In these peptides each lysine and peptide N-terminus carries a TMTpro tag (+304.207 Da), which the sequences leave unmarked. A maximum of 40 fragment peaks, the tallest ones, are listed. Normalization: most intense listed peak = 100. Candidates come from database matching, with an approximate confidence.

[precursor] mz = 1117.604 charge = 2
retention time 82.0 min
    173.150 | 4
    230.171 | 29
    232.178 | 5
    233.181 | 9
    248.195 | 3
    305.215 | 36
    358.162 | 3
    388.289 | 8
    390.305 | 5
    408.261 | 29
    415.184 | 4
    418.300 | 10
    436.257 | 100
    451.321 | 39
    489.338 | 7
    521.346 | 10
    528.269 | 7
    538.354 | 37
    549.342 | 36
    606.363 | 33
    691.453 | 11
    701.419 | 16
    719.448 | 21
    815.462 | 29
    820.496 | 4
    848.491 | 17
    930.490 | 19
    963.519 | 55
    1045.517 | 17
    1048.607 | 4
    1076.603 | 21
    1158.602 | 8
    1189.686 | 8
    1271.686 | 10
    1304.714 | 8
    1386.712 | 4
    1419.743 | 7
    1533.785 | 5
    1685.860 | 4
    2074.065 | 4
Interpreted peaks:
451.321 → y1 +K
538.354 → y2 +S
701.419 → y3 +Y
815.462 → y4 +N
930.490 → y5 +D
1045.517 → y6 +D
1158.602 → y7 +I
1271.686 → y8 +L
1386.712 → y9 +D
1685.860 → y12 +GLE
436.257 → b1 +M
549.342 → b2 +I
606.363 → b3 +G
719.448 → b4 +L
848.491 → b5 +E
963.519 → b6 +D
1076.603 → b7 +L
1189.686 → b8 +I
1304.714 → b9 +D
1419.743 → b10 +D
1533.785 → b11 +N
408.261 → a1
521.346 → a2
691.453 → a4
820.496 → a5
1048.607 → a7
358.162 → LED internal
415.184 → GLED internal
305.215 → intact tag
Peptide candidates:
1. MIGLEDLIDDNYSK [very high]
Monoisotopic mass: 2233.1797 Da
Intensity explained: 87%
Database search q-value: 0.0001
Protein: FGGY carbohydrate kinase domain-containing protein (Fggy, A2AJL3)
Observed mass: 2233.193 Da

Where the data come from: Sample species: Mus musculus. Sample details: run type: fraction series; material: liver; fraction: 48. enzyme=trypsin. The measurements used Orbitrap Exploris 480 as the mass spectrometer and HCD for fragmentation.